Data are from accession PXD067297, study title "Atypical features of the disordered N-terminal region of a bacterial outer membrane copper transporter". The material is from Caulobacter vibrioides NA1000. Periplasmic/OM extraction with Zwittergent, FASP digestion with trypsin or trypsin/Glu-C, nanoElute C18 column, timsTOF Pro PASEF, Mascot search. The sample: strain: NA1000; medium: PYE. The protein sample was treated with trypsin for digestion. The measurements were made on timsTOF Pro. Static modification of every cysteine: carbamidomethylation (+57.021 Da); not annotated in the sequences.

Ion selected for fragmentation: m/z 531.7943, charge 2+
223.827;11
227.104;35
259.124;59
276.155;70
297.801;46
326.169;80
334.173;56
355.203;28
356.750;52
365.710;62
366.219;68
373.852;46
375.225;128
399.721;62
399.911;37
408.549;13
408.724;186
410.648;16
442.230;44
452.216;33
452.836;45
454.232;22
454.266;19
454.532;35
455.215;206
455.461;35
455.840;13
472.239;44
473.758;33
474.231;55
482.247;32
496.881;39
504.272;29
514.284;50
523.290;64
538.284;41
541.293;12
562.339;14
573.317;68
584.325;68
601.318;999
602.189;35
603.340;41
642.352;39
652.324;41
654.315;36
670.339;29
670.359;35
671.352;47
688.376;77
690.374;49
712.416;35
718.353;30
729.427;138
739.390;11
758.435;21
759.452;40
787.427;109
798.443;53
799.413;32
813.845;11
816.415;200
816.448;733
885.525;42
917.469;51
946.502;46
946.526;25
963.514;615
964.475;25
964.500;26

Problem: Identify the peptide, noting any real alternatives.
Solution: VFSKPEVEK
Certainty: near certain

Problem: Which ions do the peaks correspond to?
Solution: PE internal = 227.104, y2-NH3 = 259.124, y2 = 276.155, PEV internal = 326.169, b3 = 334.173, y3 = 375.225, y7-H2O²⁺ = 399.721, y7²⁺ = 408.724, SKPE internal = 442.230, KPEV internal = 454.266, PEVE internal = 455.215, y4 = 504.272, prec-NH3²⁺ = 523.290, y5 = 601.318, b6-H2O = 670.359, b6-NH3 = 671.352, b6 = 688.376, y6 = 729.427, b7 = 787.427, y7-H2O = 798.443, y7-NH3 = 799.413, y7 = 816.448, y8-NH3 = 946.502, y8 = 963.514

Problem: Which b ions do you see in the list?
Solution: b3, b6 and b7.

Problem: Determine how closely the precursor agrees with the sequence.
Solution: That is an error of -1.6 ppm, since the calculated m/z is 531.7951.

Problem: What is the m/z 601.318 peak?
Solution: At m/z 601.318 the ion is y5, which denotes the last 5 residues (PEVEK), charge 1+.